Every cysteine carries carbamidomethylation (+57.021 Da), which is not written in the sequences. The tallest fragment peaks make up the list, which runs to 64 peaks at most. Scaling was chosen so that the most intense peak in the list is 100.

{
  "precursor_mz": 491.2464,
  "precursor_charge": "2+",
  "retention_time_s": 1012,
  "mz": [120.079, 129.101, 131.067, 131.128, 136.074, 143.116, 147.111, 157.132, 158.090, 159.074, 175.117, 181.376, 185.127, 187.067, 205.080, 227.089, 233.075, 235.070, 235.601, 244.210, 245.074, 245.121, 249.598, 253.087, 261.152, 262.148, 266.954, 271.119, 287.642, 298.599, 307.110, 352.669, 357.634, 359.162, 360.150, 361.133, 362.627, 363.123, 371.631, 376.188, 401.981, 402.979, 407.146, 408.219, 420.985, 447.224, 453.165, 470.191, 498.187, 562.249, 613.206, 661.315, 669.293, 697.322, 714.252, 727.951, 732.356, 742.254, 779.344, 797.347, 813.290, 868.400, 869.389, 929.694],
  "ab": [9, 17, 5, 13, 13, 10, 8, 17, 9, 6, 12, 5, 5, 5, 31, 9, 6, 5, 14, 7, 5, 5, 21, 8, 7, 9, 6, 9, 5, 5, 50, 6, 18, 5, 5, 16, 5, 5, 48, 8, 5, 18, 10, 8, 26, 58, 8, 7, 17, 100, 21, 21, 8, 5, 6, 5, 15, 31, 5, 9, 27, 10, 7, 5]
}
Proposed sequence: LAQTCFNK, 0.90
Theoretical neutral mass: 980.4750 Da | Explained intensity: 10% | Bonds covered: 5 of 7 | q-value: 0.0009 | Protein: Mitochondrial import inner membrane translocase subunit TIM10 (TIM10, Q9ZW33) | Precursor neutral mass: 980.478 Da | Stretches of unproven order: L1-A2, T4-C5
Peak assignments: 120.079 immonium F, 129.101 y(1)-H2O, 147.111 y(1), 157.132 a(2), 185.127 b(2), 261.152 y(2), 408.219 y(3), 669.293 y(5), 779.344 y(6)-H2O, 797.347 y(6)

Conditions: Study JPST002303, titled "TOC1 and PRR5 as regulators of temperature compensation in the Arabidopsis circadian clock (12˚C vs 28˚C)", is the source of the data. The sample under study is from Arabidopsis thaliana. Protease: trypsin. Instrument: Orbitrap Exploris 480; fragmentation: HCD.